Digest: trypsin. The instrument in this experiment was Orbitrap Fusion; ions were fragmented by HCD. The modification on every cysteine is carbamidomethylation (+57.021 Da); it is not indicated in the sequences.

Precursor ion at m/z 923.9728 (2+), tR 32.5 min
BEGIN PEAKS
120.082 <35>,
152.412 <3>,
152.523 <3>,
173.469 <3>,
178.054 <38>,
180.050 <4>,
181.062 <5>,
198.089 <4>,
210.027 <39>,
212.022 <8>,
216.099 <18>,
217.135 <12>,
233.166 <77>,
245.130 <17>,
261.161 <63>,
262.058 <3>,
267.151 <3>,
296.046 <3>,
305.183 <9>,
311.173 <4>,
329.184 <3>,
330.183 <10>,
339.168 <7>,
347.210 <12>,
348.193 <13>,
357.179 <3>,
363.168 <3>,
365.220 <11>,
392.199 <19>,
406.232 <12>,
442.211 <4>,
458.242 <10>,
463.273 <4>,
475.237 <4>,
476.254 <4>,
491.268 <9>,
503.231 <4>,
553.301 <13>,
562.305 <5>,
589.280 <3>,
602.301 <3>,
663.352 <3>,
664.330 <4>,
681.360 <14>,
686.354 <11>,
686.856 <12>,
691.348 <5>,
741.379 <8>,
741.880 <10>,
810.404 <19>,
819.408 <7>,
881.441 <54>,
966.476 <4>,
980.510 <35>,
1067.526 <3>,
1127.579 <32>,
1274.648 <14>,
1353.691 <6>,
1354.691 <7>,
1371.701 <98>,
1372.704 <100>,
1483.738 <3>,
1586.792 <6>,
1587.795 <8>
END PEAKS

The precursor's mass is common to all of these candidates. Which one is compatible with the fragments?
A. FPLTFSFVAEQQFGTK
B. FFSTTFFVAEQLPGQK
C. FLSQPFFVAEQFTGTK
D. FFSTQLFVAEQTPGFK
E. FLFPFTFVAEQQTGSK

The answer is C. Totals of matched b and y ions: 2 for A, 0 for B, 15 for C, 0 for D and 2 for E.

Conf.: near certain
Peak labels:
- immonium F, 120.082
- int. SQ-H2O, 198.089
- int. SQ, 216.099
- int. PF-CO, 217.135
- a2, 233.166
- int. PF, 245.130
- b2, 261.161
- y3, 305.183
- int. LSQ-H2O, 311.173
- int. LSQ, 329.184
- b3-H2O, 330.183
- b3, 348.193
- int. PFF, 392.199
- y4, 406.232
- b4-H2O, 458.242
- b4, 476.254
- int. PFFV, 491.268
- y5, 553.301
- int. PFFVA, 562.305
- y6-H2O, 663.352
- y6-NH3, 664.330
- y6, 681.360
- y12 2+, 686.354
- y12 2+ isotope, 686.856
- int. PFFVAE, 691.348
- y13-H2O 2+, 741.379
- y13-H2O 2+ isotope, 741.880
- y7, 810.404
- y8, 881.441
- y9, 980.510
- y10, 1127.579
- y11, 1274.648
- y12-H2O, 1353.691
- y12-H2O isotope, 1354.691
- y12, 1371.701
- y12 isotope, 1372.704
- y14, 1586.792
- y14 isotope, 1587.795